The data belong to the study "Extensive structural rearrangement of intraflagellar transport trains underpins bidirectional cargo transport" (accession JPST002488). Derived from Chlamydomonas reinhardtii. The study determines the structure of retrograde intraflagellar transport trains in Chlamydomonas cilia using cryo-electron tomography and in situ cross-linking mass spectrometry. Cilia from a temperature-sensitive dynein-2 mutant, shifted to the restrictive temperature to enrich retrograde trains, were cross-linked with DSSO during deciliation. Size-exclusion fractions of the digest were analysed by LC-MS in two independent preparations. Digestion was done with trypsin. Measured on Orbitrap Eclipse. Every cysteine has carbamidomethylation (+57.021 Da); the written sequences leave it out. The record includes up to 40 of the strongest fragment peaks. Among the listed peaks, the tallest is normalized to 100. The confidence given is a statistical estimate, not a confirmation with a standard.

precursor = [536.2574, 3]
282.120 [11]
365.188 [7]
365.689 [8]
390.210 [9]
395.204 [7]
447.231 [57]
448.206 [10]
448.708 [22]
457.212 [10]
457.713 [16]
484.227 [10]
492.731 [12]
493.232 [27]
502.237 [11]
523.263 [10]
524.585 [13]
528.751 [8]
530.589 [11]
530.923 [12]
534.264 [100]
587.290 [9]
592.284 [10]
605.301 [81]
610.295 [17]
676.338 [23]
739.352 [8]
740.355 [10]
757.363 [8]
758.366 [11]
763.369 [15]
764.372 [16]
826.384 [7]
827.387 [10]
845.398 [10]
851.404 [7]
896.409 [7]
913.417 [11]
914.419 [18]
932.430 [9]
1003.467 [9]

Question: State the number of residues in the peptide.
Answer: The peptide is 17 residues long.

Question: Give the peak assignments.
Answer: y(3) = 390.210, y(4) = 447.231, y(5) = 534.264, y(6) = 605.301, y(7) = 676.338, y(8) = 763.369, b(3) = 282.120, b(4) = 395.204, b(6) = 523.263, b(7) = 610.295, b(8) = 757.363, y(6)-18 = 587.290, b(7)-18 = 592.284, b(8)-18 = 739.352, b(9)-18 = 826.384, b(10)-18 = 913.417, b(10)-18^2 = 457.212, b(11)-18^2 = 492.731

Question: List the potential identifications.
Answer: SGHLGASFSSAASGTNR (secure)

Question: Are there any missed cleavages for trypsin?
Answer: None were missed.